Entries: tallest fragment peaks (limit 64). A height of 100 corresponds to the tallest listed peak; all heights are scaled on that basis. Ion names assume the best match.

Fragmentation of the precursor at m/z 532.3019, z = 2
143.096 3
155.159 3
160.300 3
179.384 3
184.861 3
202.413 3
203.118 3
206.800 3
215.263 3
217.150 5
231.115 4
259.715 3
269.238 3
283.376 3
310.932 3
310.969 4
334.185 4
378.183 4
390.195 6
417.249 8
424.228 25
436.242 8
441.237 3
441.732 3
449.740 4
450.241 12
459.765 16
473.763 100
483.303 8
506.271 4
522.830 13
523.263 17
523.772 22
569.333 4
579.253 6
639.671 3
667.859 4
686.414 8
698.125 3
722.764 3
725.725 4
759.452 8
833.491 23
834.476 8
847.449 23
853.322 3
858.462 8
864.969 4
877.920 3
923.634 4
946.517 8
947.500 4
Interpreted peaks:
203.118,a2
231.115,b2
378.183,b3
417.249,y8²⁺
424.228,b8²⁺
473.763,b9²⁺
686.414,y7
833.491,y8
847.449,b8
946.517,b9
947.500,y9-NH3
Call: VMFGGKQVVV (prob. 0.85); or none of these (prob. 0.15)
PTMs: none; Elemental formula: C49H82N12O12S; Bond coverage: 4 of 9; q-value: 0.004; Protein match: S-adenosylhomocysteine hydrolase-like protein 1 (AHCYL1, O43865); Location: 307-316; Organism: Homo sapiens; Neutral mass: 1062.589 Da

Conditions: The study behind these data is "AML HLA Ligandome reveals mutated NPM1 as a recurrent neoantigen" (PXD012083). Sample from Homo sapiens. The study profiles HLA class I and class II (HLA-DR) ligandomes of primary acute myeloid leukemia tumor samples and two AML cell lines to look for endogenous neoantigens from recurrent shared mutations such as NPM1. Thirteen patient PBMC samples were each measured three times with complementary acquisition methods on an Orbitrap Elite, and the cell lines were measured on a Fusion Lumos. Sample conditions: material: peripheral blood mononuclear cells; clinical group: acute myeloid leukemia; extract: HLA-bound peptides (immunoprecipitation). There was no protease digestion in this experiment. Fragmentation method: CID.